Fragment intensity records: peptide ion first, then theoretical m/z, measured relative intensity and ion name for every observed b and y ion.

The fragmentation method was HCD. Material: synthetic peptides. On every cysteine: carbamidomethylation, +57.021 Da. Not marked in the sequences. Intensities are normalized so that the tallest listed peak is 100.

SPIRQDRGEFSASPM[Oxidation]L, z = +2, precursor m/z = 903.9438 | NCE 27
376.190   100.0 [y3], 454.277   14.2 [b4], 463.222   23.3 [y4], 520.268   16.1 [b9^2], 637.318   19.1 [b11^2]
672.836   31.0 [b12^2], 697.363   91.2 [b6], 716.352   75.4 [b13^2], 838.396   25.2 [b15^2], 853.464   18.8 [b7]
1110.525   55.4 [y10]

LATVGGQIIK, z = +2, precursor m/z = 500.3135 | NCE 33
147.113   14.5 [y1], 185.128   40.3 [b2], 260.197   7.3 [y2], 286.176   15.6 [b3], 357.729   4.3 [y7^2]
373.281   4.7 [y3], 408.253   2.0 [y8^2], 558.361   8.6 [y5], 615.382   100.0 [y6], 627.346   1.3 [b7]
714.451   29.6 [y7], 815.499   50.6 [y8], 886.536   17.5 [y9]

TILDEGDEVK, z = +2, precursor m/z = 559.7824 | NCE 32
147.113   2.7 [y1], 215.139   41.1 [b2], 246.181   5.2 [y2], 328.223   2.0 [b3], 375.224   3.7 [y3]
443.250   0.9 [b4], 452.717   2.0 [y8^2], 490.251   1.5 [y4], 509.259   0.3 [y9^2], 547.272   10.0 [y5]
572.293   0.2 [b5], 676.315   21.6 [y6], 744.341   0.2 [b7], 791.342   36.1 [y7], 904.426   100.0 [y8]
1017.510   1.4 [y9]

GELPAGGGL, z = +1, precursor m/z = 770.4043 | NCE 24
187.071   0.5 [b2], 189.123   0.1 [y2], 300.155   2.6 [b3], 303.166   1.3 [y4], 374.203   0.7 [y5]
397.208   2.6 [b4], 468.245   6.4 [b5], 471.256   100.0 [y6], 525.267   7.6 [b6], 582.288   9.7 [b7]
584.340   14.3 [y7], 639.310   7.5 [b8]

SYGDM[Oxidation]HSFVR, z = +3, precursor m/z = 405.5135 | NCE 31
175.119   31.2 [y1], 251.103   7.1 [b2], 274.187   9.5 [y2], 323.177   39.4 [y5^2], 396.695   27.5 [y6^2]
421.256   26.4 [y3], 454.208   6.9 [y7^2], 482.719   45.1 [y8^2], 508.288   100.0 [y4], 564.251   5.3 [y9^2]
645.347   50.2 [y5], 707.245   0.8 [b6], 792.382   2.8 [y6], 964.431   0.8 [y8]

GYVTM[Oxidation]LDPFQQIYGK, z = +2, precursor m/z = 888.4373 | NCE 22
147.113   5.3 [y1], 204.134   44.7 [y2], 221.092   20.5 [b2], 320.160   18.2 [b3], 367.198   62.3 [y3]
421.208   19.1 [b4], 480.282   16.6 [y4], 568.244   22.5 [b5], 608.340   15.6 [y5], 678.337   8.4 [y11^2]
681.328   36.8 [b6], 728.861   61.9 [y12^2], 736.399   10.5 [y6], 778.395   19.8 [y13^2], 796.355   43.8 [b7]
859.927   0.8 [y14^2], 883.467   3.7 [y7], 893.407   0.8 [b8], 980.520   100.0 [y8], 1040.476   6.3 [b9]
1095.547   76.7 [y9], 1168.534   7.3 [b10], 1208.631   43.1 [y10], 1296.593   6.4 [b11], 1355.666   18.8 [y11]
1409.677   19.6 [b12], 1456.714   19.7 [y12], 1555.782   2.9 [y13], 1572.740   13.6 [b13], 1629.762   2.3 [b14]

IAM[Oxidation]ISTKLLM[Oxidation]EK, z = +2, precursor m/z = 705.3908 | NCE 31
147.113   26.8 [y1], 185.128   37.2 [b2], 276.155   18.8 [y2], 332.164   100.0 [b3], 423.191   27.3 [y3]
445.248   12.5 [b4], 483.270   6.3 [y8^2], 532.280   5.0 [b5], 536.275   19.3 [y4], 539.812   11.5 [y9^2]
567.817   4.5 [b10^2], 613.330   84.9 [y10^2], 633.328   3.8 [b6], 648.849   83.9 [y11^2], 649.359   82.8 [y5]
761.423   6.5 [b7], 777.454   19.4 [y6], 874.507   11.7 [b8], 878.502   30.3 [y7], 965.534   99.5 [y8]
987.591   8.2 [b9], 1078.618   54.8 [y9], 1225.653   14.5 [y10]

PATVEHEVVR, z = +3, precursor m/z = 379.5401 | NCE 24
169.097   16.5 [b2], 175.119   21.5 [y1], 318.161   9.1 [b6^2], 320.182   32.5 [y5^2], 373.256   19.7 [y3]
382.682   7.3 [b7^2], 384.704   7.7 [y6^2], 434.238   24.4 [y7^2], 484.762   66.4 [y8^2], 498.256   11.1 [b5]
502.298   33.8 [y4], 520.280   100.0 [y9^2], 639.357   12.0 [y5], 768.400   17.9 [y6]

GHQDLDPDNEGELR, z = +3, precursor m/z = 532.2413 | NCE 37
175.119   36.1 [y1], 195.088   81.6 [b2], 219.590   1.0 [b4^2], 237.637   0.3 [y4^2], 276.132   1.7 [b5^2]
288.203   75.9 [y2], 323.146   33.6 [b3], 333.646   1.8 [b6^2], 359.180   0.5 [y6^2], 416.693   0.2 [y7^2]
417.246   9.9 [y3], 438.173   68.7 [b4], 439.686   0.5 [b8^2], 465.220   12.3 [y8^2], 474.267   100.0 [y4]
496.707   1.9 [b9^2], 551.257   29.6 [b5], 561.228   0.7 [b10^2], 603.310   31.0 [y5], 666.284   63.5 [b6]
717.353   48.2 [y6], 763.337   0.5 [b7], 832.380   23.7 [y7], 878.364   5.1 [b8], 929.432   10.1 [y8]
992.407   1.6 [b9]